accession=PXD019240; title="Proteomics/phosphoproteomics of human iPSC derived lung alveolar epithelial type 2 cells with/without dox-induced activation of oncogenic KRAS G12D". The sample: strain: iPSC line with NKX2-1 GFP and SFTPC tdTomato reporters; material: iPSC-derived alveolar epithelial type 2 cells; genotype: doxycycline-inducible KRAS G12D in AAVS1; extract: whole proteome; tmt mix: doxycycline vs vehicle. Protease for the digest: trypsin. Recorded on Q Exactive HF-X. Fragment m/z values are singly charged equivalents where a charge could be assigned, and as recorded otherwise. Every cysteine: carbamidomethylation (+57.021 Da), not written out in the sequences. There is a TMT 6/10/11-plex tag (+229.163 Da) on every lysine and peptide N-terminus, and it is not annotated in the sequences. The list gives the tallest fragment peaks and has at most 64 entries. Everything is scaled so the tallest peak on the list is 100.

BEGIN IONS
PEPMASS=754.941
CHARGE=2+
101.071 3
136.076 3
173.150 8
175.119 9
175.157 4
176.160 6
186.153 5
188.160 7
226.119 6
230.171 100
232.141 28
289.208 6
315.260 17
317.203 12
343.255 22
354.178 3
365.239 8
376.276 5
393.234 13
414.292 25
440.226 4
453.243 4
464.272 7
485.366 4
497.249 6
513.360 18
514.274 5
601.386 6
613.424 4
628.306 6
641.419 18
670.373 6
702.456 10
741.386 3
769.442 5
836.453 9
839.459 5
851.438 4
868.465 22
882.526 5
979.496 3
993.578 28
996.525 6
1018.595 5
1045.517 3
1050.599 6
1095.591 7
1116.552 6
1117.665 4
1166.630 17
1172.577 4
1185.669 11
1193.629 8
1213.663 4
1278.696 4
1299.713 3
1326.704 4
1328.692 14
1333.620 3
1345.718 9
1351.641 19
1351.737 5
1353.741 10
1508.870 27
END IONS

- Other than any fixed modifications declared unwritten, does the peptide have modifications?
  No, there is none to report.

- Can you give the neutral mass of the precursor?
  1507.867 Da, found by subtracting 1.00728 from the m/z and multiplying the difference by 2.

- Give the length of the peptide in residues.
  13 amino acid residues.

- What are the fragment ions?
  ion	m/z
y1 +R	175.119
y2 +G	232.141
y5 +GPQ	514.274
y9	868.465
y10 +Q	996.525
y11 +V	1095.591
y12 +A	1166.630
b1 +I	343.255
b2 +A	414.292
b3 +V	513.360
b4 +Q	641.419
y4-NH3	440.226
y5-NH3	497.249
y9-NH3	851.438
y10-NH3	979.496
a1	315.260
a3	485.366
a4	613.424
parent	1508.870
immonium Q	101.071
cleaved tag	230.171

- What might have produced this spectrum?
  IAVQPGTVGPQGR, probability 99%

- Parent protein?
  Collagen alpha-2(IV) chain (COL4A2, P08572), residues 1397 to 1409.

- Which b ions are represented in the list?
  b1, b2, b3 and b4.

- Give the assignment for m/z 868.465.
  Peak at m/z 868.465, assigned y9: the last 9 residues (PGTVGPQGR), charge 1+.